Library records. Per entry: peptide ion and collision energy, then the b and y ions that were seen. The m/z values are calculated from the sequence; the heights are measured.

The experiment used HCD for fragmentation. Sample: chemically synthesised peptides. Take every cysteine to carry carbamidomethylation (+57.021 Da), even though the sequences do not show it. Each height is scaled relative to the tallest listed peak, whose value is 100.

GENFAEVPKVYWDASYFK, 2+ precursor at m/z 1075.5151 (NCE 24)
147.113	6	y1+
294.181	25	y2+
301.114	4	b3+
448.183	12	b4+
457.245	5	y3+
519.220	11	b5+
544.277	11	y4+
615.314	36	y5+
648.262	31	b6+
747.331	60	b7+
816.409	5	y13++
916.420	11	y7+
925.462	5	y15++
982.483	18	y16++
1071.547	16	b10+
1079.483	23	y8+
1403.699	100	y11+
1502.768	12	y12+
1535.717	6	b13+

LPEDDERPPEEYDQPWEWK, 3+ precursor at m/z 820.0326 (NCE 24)
147.113	39	y1+
211.144	32	b2+
333.192	49	y2+
340.187	12	b3+
455.214	6	b4+
462.235	10	y3+
570.241	13	b5+
654.291	6	b11++
745.367	31	y5+
793.336	33	b13++
802.357	11	y12++
855.384	11	b7+
857.366	16	b14++
873.425	17	y6+
880.407	8	y13++
944.929	34	y14++
998.932	8	b16++
1002.442	22	y15++
1059.956	56	y16++
1124.477	100	y17++
1151.516	8	y8+
1173.003	48	y18++

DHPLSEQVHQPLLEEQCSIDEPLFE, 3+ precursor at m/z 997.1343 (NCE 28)
148.060	29	y1+
253.093	41	b2+
295.129	100	y2+
505.266	100	y4+
586.278	16	b10++
691.347	18	b12++
747.889	12	b13++
812.410	34	b14++
876.931	17	b15++
940.961	42	b16++
1020.976	13	b17++
1043.490	14	b9+
1064.492	21	b18++
1121.034	16	b19++
1171.549	18	b10+
1178.547	31	b20++
1243.069	48	b21++
1348.137	21	b23++
1494.770	13	b13+

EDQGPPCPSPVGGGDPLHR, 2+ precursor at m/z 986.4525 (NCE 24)
175.119	16	y1+
522.315	85	y4+
771.878	100	y15++
784.293	17	b7+
800.388	48	y16++
808.406	24	y8+
864.418	67	y17++
899.397	9	b18++
921.931	18	y18++
1004.527	21	y10+
1091.559	8	y11+
1164.499	12	b11+
1188.612	45	y12+
1445.695	18	y14+
1450.590	20	b15+
1797.786	11	b18+

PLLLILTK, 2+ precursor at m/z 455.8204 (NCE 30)
147.113	14	y1+
211.144	57	b2+
248.160	19	y2+
361.245	17	y3+
550.396	17	b5+
587.413	31	y5+
700.497	100	y6+
813.581	48	y7+